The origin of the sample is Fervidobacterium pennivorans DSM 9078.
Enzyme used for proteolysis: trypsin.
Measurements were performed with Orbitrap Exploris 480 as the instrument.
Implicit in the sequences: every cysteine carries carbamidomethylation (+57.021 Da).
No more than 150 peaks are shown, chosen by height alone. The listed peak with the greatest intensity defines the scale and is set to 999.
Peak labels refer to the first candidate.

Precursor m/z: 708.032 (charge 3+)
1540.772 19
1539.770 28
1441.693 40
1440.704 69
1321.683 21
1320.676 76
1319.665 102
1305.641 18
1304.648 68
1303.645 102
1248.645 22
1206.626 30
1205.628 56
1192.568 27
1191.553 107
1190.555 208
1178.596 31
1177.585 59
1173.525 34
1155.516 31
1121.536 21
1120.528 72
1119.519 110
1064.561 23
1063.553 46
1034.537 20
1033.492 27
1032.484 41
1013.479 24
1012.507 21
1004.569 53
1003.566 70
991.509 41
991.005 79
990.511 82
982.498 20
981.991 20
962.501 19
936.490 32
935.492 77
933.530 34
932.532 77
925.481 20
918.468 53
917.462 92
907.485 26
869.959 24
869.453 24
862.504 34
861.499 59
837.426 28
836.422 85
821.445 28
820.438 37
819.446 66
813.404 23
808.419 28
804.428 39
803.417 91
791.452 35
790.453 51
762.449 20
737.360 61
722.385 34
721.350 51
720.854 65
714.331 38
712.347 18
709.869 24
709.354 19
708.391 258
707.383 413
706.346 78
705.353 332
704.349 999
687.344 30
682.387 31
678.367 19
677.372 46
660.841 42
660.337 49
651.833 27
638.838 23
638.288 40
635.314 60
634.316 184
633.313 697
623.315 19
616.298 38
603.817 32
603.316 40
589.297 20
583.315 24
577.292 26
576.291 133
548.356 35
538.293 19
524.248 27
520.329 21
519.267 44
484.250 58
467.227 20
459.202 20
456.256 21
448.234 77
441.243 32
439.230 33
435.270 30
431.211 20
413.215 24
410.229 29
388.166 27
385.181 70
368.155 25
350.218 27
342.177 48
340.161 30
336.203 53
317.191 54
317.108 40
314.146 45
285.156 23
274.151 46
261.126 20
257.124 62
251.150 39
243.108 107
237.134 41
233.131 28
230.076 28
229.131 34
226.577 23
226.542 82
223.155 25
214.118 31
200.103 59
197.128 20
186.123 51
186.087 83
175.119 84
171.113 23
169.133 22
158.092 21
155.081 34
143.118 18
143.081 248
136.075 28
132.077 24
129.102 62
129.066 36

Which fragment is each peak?
y1 +R at 175.119 | y3 +AA at 317.191 | y4 +M at 448.234 | y5 +A at 519.267 | y6 +G at 576.291 | y7 +G at 633.313 | y8 +A at 704.349 | y9 +V at 803.417 | y10 +N at 917.462 | y11 +D at 1032.484 | y12 +S at 1119.519 | y13 +A at 1190.555 | y14 +I at 1303.645 | y15 +H at 1440.704 | y15²⁺ at 720.854 | y16 +V at 1539.770 | y18²⁺ +VV at 869.453 | y21²⁺ +GGQ at 990.511 | b2 +AA at 143.081 | b3 +G at 200.103 | b4 +G at 257.124 | b5 +Q at 385.181 | b6 +V at 484.250 | b7 +V at 583.315 | b8 +V at 682.387 | b9 +H at 819.446 | b9²⁺ at 410.229 | b10 +I at 932.532 | b11 +A at 1003.566 | b13 +SD at 1205.628 | b13²⁺ at 603.316 | b14 +N at 1319.665 | b14²⁺ at 660.337 | b15²⁺ +V at 709.869 | y1-NH3 at 158.092 | y2-NH3 at 229.131 | y4-NH3 at 431.211 | y13-NH3 at 1173.525 | y15-NH3²⁺ at 712.347 | y21-NH3²⁺ at 981.991 | b5-NH3 at 368.155 | b6-NH3 at 467.227 | a6 at 456.256 | a9 at 791.452 | AG internal at 129.066 | VA-CO internal at 143.118 | VA internal at 171.113 | GQ internal at 186.087 | NV-CO internal at 186.123 | NV internal at 214.118 | HI-CO internal at 223.155 | DN internal at 230.076 | VH internal at 237.134 | GGQ internal at 243.108 | HI internal at 251.150 | GQV internal at 285.156 | AGGQ internal at 314.146 | SDN internal at 317.108 | VVH internal at 336.203 | GGQV internal at 342.177 | VHI internal at 350.218 | VVVH internal at 435.270 | y6 13C at 577.292 | b13²⁺ 13C at 603.817 | y7 13C at 634.316 | y7 13C2 at 635.314 | b14²⁺ 13C at 660.841 | y8 13C at 705.353 | y15²⁺ 13C at 721.350 | y9 13C at 804.428 | y18²⁺ 13C at 869.959 | y10 13C at 918.468 | b10 13C at 933.530 | y21-NH3²⁺ 13C at 982.498 | y21²⁺ 13C at 991.005 | y21²⁺ 13C2 at 991.509 | b11 13C at 1004.569 | y11 13C at 1033.492 | y12 13C at 1120.528 | y12 13C2 at 1121.536 | y13 13C at 1191.553 | b13 13C at 1206.626 | y14 13C at 1304.648 | y14 13C2 at 1305.641 | b14 13C at 1320.676 | b14 13C2 at 1321.683 | y16 13C at 1540.772

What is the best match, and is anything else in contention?
1) AAGGQVVVHIASDNVAGGAMAAR, probability 99%

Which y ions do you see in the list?
y1, y3, y4, y5, y6, y7, y8, y9, y10, y11, y12, y13, y14, y15, y16, y18 and y21.

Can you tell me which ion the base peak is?
m/z 704.349 is labelled y8, which refers to the last 8 residues (AGGAMAAR), charge 1+.